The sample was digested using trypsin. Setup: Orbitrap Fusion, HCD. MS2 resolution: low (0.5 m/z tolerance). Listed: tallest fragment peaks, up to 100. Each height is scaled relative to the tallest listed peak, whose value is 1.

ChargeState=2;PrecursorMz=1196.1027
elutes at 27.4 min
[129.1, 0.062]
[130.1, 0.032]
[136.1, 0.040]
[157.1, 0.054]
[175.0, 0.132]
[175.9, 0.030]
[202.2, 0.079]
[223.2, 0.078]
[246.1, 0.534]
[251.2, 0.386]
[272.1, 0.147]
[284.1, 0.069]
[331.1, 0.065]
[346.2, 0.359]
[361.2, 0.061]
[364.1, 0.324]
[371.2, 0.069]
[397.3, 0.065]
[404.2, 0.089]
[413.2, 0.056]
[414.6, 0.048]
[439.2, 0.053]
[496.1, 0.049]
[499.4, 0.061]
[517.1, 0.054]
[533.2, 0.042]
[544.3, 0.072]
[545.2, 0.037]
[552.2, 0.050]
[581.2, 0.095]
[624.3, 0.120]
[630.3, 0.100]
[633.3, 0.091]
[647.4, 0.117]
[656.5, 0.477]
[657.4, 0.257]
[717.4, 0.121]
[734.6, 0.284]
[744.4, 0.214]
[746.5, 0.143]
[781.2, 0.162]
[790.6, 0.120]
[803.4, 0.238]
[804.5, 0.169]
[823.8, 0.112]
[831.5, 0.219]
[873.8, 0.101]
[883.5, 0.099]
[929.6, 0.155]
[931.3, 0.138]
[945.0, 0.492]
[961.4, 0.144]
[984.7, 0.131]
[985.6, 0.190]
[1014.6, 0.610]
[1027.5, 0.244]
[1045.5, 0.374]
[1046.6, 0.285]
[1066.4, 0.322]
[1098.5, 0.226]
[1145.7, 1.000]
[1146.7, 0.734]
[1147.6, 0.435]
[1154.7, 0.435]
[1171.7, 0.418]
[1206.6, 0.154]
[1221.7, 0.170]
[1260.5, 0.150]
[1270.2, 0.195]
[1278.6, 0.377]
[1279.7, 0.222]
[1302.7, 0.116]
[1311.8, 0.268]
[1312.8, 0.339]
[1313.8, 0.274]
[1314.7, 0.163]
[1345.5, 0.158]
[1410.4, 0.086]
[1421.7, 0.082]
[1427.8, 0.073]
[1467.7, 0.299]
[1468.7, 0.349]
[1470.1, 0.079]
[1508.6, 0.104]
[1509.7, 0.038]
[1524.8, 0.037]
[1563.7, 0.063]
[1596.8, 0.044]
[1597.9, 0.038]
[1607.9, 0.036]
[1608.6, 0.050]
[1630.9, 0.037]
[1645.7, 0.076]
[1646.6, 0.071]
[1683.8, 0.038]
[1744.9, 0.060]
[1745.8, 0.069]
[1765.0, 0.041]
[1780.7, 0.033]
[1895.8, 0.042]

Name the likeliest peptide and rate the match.
HLLPSVVHYQQQGHSVGYDAR, confident, 99%

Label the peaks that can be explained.
1014.6 y(18)²⁺; 246.1 y(2); 251.2 b(2); 346.2 b(3)-H2O; 364.1 b(3); 744.4 b(13)²⁺; 1345.5 y(12); 961.4 y(9); 746.5 b(7); 175.0 y(1); 647.4 b(6); 1302.7 b(11); 823.8 y(14)²⁺; 1508.6 y(13); 883.5 b(8); 581.2 y(5); 223.2 a(2); 1645.7 y(14); 1646.6 y(14) isotope; 1745.8 y(15) isotope; 361.2 y(3); 1744.9 y(15); 157.1 y(1)-H2O; 1596.8 a(14); 136.1 imm. Y; 1683.8 a(15); 1509.7 y(13) isotope; 1607.9 b(14)-NH3

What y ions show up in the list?
y1, y2, y3, y5, y9, y12, y13, y14, y15 and y18.